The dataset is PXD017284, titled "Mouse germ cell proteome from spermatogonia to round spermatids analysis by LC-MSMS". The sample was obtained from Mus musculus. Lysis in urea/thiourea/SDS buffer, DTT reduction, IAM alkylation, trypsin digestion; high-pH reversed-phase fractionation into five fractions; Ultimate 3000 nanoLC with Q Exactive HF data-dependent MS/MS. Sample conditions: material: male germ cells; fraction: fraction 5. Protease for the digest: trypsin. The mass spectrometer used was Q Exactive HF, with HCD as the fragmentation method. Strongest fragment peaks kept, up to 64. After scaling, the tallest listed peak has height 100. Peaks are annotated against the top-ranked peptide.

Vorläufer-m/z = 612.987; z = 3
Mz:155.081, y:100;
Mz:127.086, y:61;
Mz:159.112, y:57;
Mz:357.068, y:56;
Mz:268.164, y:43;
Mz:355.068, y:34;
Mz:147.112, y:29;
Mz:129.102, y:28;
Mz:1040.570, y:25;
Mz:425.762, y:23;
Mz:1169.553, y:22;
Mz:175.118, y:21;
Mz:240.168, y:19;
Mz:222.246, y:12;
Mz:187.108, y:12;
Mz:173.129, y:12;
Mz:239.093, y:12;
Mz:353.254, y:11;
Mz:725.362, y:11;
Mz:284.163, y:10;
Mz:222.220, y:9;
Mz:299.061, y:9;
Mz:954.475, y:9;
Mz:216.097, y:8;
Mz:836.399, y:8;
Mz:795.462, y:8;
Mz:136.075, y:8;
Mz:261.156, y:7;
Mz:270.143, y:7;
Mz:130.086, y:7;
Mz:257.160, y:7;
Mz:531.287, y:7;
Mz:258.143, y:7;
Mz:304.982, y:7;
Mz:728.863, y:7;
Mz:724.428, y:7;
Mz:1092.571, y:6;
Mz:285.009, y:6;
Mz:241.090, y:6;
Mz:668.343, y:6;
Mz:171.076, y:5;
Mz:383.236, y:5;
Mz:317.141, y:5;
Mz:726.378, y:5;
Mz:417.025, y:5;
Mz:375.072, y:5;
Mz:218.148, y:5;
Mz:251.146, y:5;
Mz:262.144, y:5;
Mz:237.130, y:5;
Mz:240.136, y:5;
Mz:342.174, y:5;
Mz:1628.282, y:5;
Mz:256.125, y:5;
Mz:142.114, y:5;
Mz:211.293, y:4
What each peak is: 147.112 = y(1); 531.287 = y(5); 668.343 = y(6); 725.362 = y(7); 954.475 = y(9); 1169.553 = y(11); 728.863 = y(14) 2+; 155.081 = b(2); 268.164 = b(3); 129.102 = y(1)-H2O; 130.086 = y(1)-NH3; 257.160 = y(2)-H2O; 258.143 = y(2)-NH3; 836.399 = y(8)-NH3; 127.086 = a(2); 240.168 = a(3); 159.112 = internal VS-CO; 187.108 = internal VS; 216.097 = internal SQ; 317.141 = internal SQT
Assignment: GPLLSTVSQTQGHNAAQK, 99%
Modifications: none; Calculated monoisotopic mass: 1835.9490 Da; Intensity explained: 55%; Backbone bonds with an ion: 9 of 17; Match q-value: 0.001; Protein match: Kinesin-like protein (Kifc5b, E9PUA5); Protein positions: 70-87; Taxon: Mus musculus; Neutral mass: 1835.939 Da